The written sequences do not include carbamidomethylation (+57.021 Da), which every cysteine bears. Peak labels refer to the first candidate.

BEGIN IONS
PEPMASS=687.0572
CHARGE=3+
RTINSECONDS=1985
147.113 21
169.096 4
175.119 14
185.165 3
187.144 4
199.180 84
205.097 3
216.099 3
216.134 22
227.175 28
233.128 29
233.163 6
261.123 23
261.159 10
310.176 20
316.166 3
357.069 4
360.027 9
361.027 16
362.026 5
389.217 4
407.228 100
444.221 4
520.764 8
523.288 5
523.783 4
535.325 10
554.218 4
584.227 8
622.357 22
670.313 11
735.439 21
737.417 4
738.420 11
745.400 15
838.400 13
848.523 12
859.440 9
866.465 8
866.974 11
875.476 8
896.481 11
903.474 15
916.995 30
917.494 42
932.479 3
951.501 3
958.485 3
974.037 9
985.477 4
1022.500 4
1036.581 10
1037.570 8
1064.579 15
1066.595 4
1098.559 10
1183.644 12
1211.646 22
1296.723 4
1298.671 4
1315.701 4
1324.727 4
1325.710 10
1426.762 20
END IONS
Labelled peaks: 147.11 = y1 | 310.18 = y2 | 407.23 = y3 | 535.33 = y4 | 622.36 = y5 | 735.44 = y6 | 848.52 = y7 | 866.47 = y15²⁺ | 917.00 = y16²⁺ | 227.18 = b2 | 896.48 = b8 | 1064.58 = b10 | 1211.65 = b11 | 1324.73 = b12 | 389.22 = y3-H2O | 523.78 = b10-H2O²⁺ | 866.97 = b16-NH3²⁺ | 199.18 = a2 | 1036.58 = a10 | 1183.64 = a11 | 1296.72 = a12 | 169.10 = int PA | 216.13 = int SK | 233.13 = int PY-CO | 233.16 = int FL-CO | 261.12 = int PY | 261.16 = int FL | 316.17 = int PAF | 444.22 = int TGER | 917.49 = y16²⁺ 13C
Sequences that fit:
  LLTGERPEPAFLISKPYK (prob. 0.99)
PTMs: none; Molecular formula: C97H155N23O26; Mass error: -0.8 ppm; Share of listed intensity explained: 70%; Cleavages seen: 11 of 17; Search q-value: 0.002; Observed mass: 2058.150 Da; Residues the ladder does not order: G4-E8, P9-A10

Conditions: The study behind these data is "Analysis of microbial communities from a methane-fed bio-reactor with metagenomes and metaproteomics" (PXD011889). The sample: organism: bioreactor microbial community (Methylocystis, Pseudoxanthomonas, Meiothermus); treatment: methane with selenate as electron acceptor. Proteins were subjected to digestion with trypsin. The fragmentation method was HCD, and the measurements were made on Q Exactive Plus.